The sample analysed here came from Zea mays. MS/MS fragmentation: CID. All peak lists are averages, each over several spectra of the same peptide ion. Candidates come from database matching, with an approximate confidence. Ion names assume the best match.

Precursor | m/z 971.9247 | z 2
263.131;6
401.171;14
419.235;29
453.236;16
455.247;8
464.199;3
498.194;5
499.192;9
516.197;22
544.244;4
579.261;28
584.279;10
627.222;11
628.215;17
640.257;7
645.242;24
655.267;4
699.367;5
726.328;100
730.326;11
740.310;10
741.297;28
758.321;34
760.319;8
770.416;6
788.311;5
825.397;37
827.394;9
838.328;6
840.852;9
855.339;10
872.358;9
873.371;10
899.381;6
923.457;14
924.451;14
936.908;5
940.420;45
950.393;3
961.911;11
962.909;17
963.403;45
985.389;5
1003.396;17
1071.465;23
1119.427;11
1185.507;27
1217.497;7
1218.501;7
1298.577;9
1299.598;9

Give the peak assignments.
263.131 y2 | 419.235 y3 | 579.261 y4 | 726.328 y5 | 825.397 y6 | 940.420 y7 | 1071.465 y8 | 1185.507 y9 | 1298.577 y10 | 401.171 b5 | 516.197 b6 | 645.242 b7 | 758.321 b8 | 872.358 b9 | 1003.396 b10 | 1217.497 b12 | 840.852 b15 2+ | 899.381 y15-NH3 2+ | 498.194 b6-H2O | 627.222 b7-H2O | 628.215 b7-NH3 | 740.310 b8-H2O | 741.297 b8-NH3 | 855.339 b9-NH3 | 985.389 b10-H2O | 730.326 a8 | 962.909 p-H2O 2+ | 963.403 p-NH3 2+ | 464.199 internal FC[+57.0215]R | 873.371 b9 isotope | 1218.501 b12 isotope | 1299.598 y10 isotope

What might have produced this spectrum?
{"AGGNTDELNMDVFC[+57.0215]RPF": 0.99}

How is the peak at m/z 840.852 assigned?
That's b15 2+ at m/z 840.852, in other words the first 15 residues (AGGNTDELNMDVFCR), charge 2+.